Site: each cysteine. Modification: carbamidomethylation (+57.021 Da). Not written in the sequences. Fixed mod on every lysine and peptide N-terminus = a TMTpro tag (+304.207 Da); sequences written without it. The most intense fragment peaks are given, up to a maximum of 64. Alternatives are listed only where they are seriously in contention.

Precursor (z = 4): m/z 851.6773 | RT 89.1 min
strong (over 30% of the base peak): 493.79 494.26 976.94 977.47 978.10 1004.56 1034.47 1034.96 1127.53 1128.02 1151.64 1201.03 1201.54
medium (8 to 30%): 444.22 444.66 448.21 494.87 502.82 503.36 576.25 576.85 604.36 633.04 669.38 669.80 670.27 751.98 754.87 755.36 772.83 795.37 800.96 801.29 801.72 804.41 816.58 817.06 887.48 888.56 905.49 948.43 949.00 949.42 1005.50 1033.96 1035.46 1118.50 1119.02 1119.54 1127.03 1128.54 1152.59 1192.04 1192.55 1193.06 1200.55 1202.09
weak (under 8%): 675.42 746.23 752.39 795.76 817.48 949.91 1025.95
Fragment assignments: 977.47 -> y20 2+ | 1034.47 -> y21 2+ | 1201.03 -> y23 2+ | 1127.53 -> y22 2+ | 1004.56 -> b7 | 1151.64 -> b8 | 887.48 -> b6-H2O | 1152.59 -> b8 isotope | 1005.50 -> b7 isotope | 800.96 -> y23 3+ | 751.98 -> y22 3+ | 948.43 -> y19 2+ | 604.36 -> b3 | 905.49 -> b6 | 772.83 -> y15 2+ | 888.56 -> b6-H2O isotope | 804.41 -> b5 | 675.42 -> b4
Sequence: IADAETVFWNGPVGVAEHPDYAN(deam)GTAAVAR
Assignment confidence: 60%

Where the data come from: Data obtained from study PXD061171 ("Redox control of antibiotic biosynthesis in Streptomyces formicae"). The sample material stems from Streptomyces formicae. Protease: trypsin. Fragment spectra were generated by CID and measured on Orbitrap Eclipse. Fragment tolerance: 0.5 m/z.